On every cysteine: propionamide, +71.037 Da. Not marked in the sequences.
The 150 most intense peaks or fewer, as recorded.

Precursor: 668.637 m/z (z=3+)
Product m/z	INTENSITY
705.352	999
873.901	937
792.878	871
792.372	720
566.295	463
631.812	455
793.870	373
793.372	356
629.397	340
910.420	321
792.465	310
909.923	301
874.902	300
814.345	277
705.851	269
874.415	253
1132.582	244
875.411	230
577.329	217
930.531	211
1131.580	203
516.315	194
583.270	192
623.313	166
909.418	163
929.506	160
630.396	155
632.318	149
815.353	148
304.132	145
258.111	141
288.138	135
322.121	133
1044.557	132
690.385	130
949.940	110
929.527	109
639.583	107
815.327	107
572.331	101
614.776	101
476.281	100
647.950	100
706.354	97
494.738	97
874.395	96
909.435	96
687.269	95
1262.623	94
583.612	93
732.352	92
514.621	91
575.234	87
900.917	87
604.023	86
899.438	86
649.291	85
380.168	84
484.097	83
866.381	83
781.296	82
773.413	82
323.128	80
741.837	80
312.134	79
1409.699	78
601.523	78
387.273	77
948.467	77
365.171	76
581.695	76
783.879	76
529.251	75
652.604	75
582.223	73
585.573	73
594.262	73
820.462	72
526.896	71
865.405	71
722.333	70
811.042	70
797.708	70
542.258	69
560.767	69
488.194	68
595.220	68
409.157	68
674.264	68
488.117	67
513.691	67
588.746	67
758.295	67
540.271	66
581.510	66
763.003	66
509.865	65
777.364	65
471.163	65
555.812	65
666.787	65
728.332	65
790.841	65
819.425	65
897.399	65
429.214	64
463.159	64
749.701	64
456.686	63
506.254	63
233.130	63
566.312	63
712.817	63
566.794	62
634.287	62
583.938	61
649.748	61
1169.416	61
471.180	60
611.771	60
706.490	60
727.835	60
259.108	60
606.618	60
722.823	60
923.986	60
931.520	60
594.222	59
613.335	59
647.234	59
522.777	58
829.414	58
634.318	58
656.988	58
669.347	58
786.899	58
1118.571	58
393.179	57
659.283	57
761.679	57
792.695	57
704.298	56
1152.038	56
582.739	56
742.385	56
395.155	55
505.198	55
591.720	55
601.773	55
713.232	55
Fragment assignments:
y3	387.273
y4	516.315
y5	629.397
y6	792.465
y7	929.527
y8	1044.557
y8++	522.777
y9	1131.580
y9++	566.295
y10	1262.623
y10++	631.812
y11	1409.699
y11++	705.352
y12++	792.372
y13++	873.901
y14++	909.418
y14+++	606.618
b3	258.111
b5	595.220
y10-NH3++	623.313
y13-NH3++	865.405
y14-NH3++	900.917
internal AYC	409.157
internal MSDH	471.163
y9++ 13C	566.794
y5 13C	630.396
y10++ 13C	632.318
y11++ 13C	705.851
y11++ 13C2	706.354
y12++ 13C	792.878
y13++ 13C	874.395
y14++ 13C	909.923
y14++ 13C2	910.420
y9 13C	1132.582
Peptide matches:
  DAAYCFMSDHYLEVLR | 0.99
Modifications: only the fixed ones | Chemical formula: C89H130N22O27S2 | Monoisotopic mass: 2002.8917 Da | Backbone bonds with an ion: 12 of 15 | Source protein: Kelch repeat and BTB domain-containing protein 11 (KBTBD11, O94819) | Species: Homo sapiens | Neutral mass: 2002.889 Da | Stretches of unproven order: D1-A2, V14-R16

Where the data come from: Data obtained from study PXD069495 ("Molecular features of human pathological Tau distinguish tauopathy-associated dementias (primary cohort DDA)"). The analysed material came from Homo sapiens. Experimental condition: material: cerebral cortex; clinical group: chronic traumatic encephalopathy; extract: sarkosyl-insoluble fraction. The enzyme used for digestion was trypsin. Instrument: timsTOF Pro.